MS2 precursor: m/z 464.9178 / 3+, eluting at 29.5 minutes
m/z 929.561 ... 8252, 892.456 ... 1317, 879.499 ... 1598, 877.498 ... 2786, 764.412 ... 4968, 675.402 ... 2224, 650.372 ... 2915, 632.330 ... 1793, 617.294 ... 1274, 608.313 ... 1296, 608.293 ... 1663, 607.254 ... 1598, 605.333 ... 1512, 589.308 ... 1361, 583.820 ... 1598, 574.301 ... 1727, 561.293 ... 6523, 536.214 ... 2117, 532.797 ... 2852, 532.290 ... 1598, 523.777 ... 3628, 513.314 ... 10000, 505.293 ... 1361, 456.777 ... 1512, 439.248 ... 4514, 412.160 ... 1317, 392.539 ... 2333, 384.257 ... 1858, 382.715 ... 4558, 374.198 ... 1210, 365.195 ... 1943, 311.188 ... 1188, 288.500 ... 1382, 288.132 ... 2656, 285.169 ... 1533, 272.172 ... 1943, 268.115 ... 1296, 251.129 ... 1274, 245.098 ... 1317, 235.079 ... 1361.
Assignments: 285.169 y_2-H2O; 365.195 internal-INH; 374.198 y_6-NH3^2+; 382.715 y_6^2+; 439.248 y_7^2+; 513.314 y_4; 523.777 y_8-NH3^2+; 532.290 y_8^2+; 574.301 y_9-NH3^2+; 650.372 y_5; 764.412 y_6; 877.498 y_7
Leading candidate: LDTWINHPIQR, 99%
Mass error: +0.4 ppm; Matched intensity: 42%; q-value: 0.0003; Species: Caulobacter vibrioides; Measured neutral mass: 1391.732 Da; Residues the ladder does not order: L1-T3, P8-R11

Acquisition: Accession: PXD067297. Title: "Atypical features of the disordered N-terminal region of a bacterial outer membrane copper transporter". This sample is of Caulobacter vibrioides NA1000 origin. Conditions of this sample: strain: NA1000; medium: PYE. The proteins underwent trypsin digestion. Analysis was carried out on timsTOF Pro.